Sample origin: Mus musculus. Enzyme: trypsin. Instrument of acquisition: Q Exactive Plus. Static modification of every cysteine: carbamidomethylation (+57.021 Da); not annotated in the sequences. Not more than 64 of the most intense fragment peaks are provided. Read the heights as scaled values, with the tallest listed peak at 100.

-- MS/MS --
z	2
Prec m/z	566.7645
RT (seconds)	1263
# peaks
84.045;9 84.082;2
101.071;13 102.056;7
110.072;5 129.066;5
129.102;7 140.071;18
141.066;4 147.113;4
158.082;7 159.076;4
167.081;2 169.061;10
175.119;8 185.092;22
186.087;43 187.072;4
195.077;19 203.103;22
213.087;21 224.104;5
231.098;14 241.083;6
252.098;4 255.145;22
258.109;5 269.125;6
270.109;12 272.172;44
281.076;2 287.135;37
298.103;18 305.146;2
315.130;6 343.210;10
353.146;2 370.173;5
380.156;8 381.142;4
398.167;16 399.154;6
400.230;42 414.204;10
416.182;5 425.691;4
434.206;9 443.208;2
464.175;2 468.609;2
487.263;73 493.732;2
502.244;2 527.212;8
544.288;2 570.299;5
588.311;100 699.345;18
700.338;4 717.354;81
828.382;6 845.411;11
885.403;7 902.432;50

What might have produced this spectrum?
ETGQETSGAPR (0.99)

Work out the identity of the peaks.
175.119 is y1 | 272.172 is y2 | 343.210 is y3 | 400.230 is y4 | 487.263 is y5 | 588.311 is y6 | 717.354 is y7 | 845.411 is y8 | 902.432 is y9 | 502.244 is y10^2 | 231.098 is b2 | 416.182 is b4 | 255.145 is y2-17 | 570.299 is y6-18 | 699.345 is y7-18 | 828.382 is y8-17 | 414.204 is y8-18^2 | 885.403 is y9-17 | 443.208 is y9-17^2 | 493.732 is y10-17^2 | 213.087 is b2-18 | 270.109 is b3-18 | 398.167 is b4-18 | 399.154 is b4-17 | 527.212 is b5-18 | 102.056 is a1 | 203.103 is a2 | 129.066 is int GA | 141.066 is int TG-18 | 159.076 is int TG | 186.087 is int GQ | 258.109 is int QE | 269.125 is int TGQ-18 | 287.135 is int TGQ | 315.130 is int GQE | 84.045 is imm(E-18) | 101.071 is imm(Q)